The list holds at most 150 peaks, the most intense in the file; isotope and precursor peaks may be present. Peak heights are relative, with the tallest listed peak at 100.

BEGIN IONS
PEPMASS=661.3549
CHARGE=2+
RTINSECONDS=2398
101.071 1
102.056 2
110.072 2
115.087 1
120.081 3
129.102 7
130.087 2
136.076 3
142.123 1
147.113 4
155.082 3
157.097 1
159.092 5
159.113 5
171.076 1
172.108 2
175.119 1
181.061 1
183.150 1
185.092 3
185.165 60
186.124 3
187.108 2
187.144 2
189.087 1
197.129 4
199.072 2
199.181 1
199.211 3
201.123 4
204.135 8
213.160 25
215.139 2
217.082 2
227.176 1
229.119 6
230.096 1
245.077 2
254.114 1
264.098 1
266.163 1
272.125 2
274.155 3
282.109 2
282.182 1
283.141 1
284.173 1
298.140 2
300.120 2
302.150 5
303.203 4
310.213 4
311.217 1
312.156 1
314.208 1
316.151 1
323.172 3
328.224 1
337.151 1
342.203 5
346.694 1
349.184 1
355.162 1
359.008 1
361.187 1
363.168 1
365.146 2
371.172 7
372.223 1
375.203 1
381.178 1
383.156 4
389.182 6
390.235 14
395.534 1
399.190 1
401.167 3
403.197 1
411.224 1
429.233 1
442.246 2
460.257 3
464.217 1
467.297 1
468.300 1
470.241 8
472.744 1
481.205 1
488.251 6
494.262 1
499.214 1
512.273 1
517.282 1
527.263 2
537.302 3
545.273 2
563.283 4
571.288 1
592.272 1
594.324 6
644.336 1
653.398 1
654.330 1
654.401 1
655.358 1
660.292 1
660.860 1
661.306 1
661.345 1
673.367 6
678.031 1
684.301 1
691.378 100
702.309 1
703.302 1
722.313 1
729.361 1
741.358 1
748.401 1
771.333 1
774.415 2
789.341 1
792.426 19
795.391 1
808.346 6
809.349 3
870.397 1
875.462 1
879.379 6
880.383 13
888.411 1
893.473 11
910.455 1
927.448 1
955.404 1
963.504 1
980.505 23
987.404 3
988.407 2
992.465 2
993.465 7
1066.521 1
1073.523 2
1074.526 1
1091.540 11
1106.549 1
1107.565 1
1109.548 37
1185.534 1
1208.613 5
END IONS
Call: IVESTTPGFSVGK
ID confidence: almost certain, 99%
Alternatives: none
PTMs: none; Chemical formula: C59H96N14O20; Calculated mass: 1320.6925 Da; Protein match: Cyclohex-1-ene-1-carbonyl-CoA dehydrogenase (bcd, A0A0B7GY05); Measured neutral mass: 1320.695 Da
Fragment matches: 147.11: y1, 204.14: y2, 303.20: y3, 390.24: y4, 537.30: y5, 594.32: y6, 691.38: y7, 792.43: y8, 893.47: y9, 980.51: y10, 1109.55: y11, 1208.61: y12, 213.16: b2, 342.20: b3, 429.23: b4, 129.10: y1-H2O, 130.09: y1-NH3, 186.12: y2-H2O, 187.11: y2-NH3, 372.22: y4-H2O, 673.37: y7-H2O, 774.42: y8-H2O, 875.46: y9-H2O, 1091.54: y11-H2O, 411.22: b4-H2O, 512.27: b5-H2O, 185.17: a2, 314.21: a3, 155.08: int PG, 157.10: int VG, 171.08: int ST-H2O, 189.09: int ST, 199.07: int ES-H2O, 201.12: int VE-CO, 217.08: int ES, 229.12: int VE, 298.14: int VES-H2O, 302.15: int PGF, 316.15: int VES, 389.18: int PGFS, 403.20: int TPGF, 488.25: int PGFSV, 545.27: int PGFSVG, 102.06: E immonium, 120.08: F immonium

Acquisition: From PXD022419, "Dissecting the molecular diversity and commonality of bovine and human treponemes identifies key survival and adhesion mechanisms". Sample conditions: organism: Treponema phagedenis; material: cell pellet. Enzyme used for proteolysis: trypsin. Measured on Q Exactive.